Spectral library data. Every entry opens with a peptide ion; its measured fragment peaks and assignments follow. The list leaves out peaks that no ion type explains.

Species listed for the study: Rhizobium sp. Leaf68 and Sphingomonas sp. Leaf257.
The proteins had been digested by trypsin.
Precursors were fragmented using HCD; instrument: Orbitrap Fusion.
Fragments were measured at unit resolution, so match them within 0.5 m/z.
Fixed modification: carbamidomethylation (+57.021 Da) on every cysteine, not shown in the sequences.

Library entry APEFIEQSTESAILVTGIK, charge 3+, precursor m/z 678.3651
120.12 15 imm. F
129.05 13 y1-18
141.03 11 a2
147.08 17 y1
317.25 12 y3
418.26 30 y4
445.22 12 b4
517.37 55 y5
518.40 13 y5 isotope
530.35 12 a5
558.29 31 b5
559.21 11 b5 isotope
630.46 100 y6
631.52 21 y6 isotope
687.34 23 b6
743.49 64 y7
744.42 32 y7 isotope
814.57 21 y8
901.61 31 y9
Conf.: 99%